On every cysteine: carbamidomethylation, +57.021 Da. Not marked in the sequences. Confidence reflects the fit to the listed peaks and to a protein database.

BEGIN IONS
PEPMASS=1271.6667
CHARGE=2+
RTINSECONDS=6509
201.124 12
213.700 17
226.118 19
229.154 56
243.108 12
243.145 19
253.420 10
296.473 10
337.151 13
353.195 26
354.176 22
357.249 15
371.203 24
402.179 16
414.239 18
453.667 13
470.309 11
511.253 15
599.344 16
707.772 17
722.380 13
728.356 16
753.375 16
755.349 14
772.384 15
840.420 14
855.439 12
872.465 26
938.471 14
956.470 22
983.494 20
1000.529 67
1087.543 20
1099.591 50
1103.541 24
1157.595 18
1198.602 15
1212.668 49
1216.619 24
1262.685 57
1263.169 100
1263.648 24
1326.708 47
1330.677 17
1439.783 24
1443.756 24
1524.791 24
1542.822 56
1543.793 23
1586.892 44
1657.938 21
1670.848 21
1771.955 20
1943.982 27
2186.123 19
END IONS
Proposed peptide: EVKGDLENAFLNLVQCIQNKPL 0.99
Mods: only the fixed ones; Precursor error: -2.9 ppm; Explained intensity: 79%; Source protein: Annexin A2 (ANXA2, P07355); Observed mass: 2541.319 Da; Residues whose order the peaks leave open: E1-G4, D5-E7, C16-I17, Q18-N19, P21-L22
Fragment matches: 201.12 (a2) | 229.15 (y2) | 243.11 (int QN) | 243.15 (int NK) | 357.25 (y3) | 371.20 (int QNK) | 402.18 (int QCI) | 414.24 (b4) | 511.25 (b5-18) | 599.34 (y5) | 722.38 (b13^2) | 753.38 (b7-18) | 855.44 (y7-17) | 872.47 (y7) | 938.47 (b9-18) | 956.47 (b9) | 983.49 (y8-17) | 1000.53 (y8) | 1099.59 (y9) | 1103.54 (b10) | 1157.60 (b20^2) | 1198.60 (b11-18) | 1212.67 (y10) | 1216.62 (b11) | 1262.69 (p-18^2) | 1263.17 (p-17^2) | 1326.71 (y11) | 1330.68 (b12) | 1439.78 (y12) | 1443.76 (b13) | 1524.79 (b14-18) | 1542.82 (b14) | 1586.89 (y13) | 1657.94 (y14) | 1670.85 (b15) | 1771.96 (y15) | 1943.98 (b17) | 2186.12 (b19)

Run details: Sample: Homo sapiens. Sample conditions: material: lung tissue; clinical group: lung adenocarcinoma tumor; method: nanoLC-MS/MS, Q Exactive Plus, data-dependent, label-free. Fragmentation | HCD.